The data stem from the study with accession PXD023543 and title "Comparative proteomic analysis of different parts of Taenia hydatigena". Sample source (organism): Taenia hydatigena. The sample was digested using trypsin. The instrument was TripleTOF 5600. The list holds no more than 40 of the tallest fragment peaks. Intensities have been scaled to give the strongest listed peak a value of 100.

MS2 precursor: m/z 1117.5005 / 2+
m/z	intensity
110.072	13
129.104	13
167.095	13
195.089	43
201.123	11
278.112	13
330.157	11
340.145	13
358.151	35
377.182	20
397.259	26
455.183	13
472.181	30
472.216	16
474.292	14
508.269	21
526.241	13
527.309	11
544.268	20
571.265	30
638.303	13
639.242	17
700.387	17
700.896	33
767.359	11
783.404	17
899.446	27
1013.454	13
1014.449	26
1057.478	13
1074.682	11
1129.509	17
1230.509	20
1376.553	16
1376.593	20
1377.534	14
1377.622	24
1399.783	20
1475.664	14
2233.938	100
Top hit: GHYNVTSVFTDDDEQEHLK, fairly confident, 90%
Error: -2.6 ppm
Bonds covered: 8 of 18
Precursor neutral mass: 2232.986 Da
Marked peaks:
110.072	13	imm. H
129.104	13	y1-H2O
167.095	13	a2
195.089	43	b2
201.123	11	unassigned
278.112	13	unassigned
330.157	11	a3
340.145	13	b3-H2O
358.151	35	b3
377.182	20	int(YNV)
397.259	26	y3
455.183	13	unassigned
472.181	30	unassigned
472.216	16	unassigned
474.292	14	unassigned
508.269	21	unassigned
526.241	13	unassigned
527.309	11	unassigned
544.268	20	unassigned
571.265	30	b5
638.303	13	unassigned
639.242	17	unassigned
700.387	17	unassigned
700.896	33	unassigned
767.359	11	unassigned
783.404	17	y6
899.446	27	unassigned
1013.454	13	y8
1014.449	26	unassigned
1057.478	13	unassigned
1074.682	11	unassigned
1129.509	17	unassigned
1230.509	20	unassigned
1376.553	16	unassigned
1376.593	20	y11
1377.534	14	unassigned
1377.622	24	unassigned
1399.783	20	unassigned
1475.664	14	y12
2233.938	100	unassigned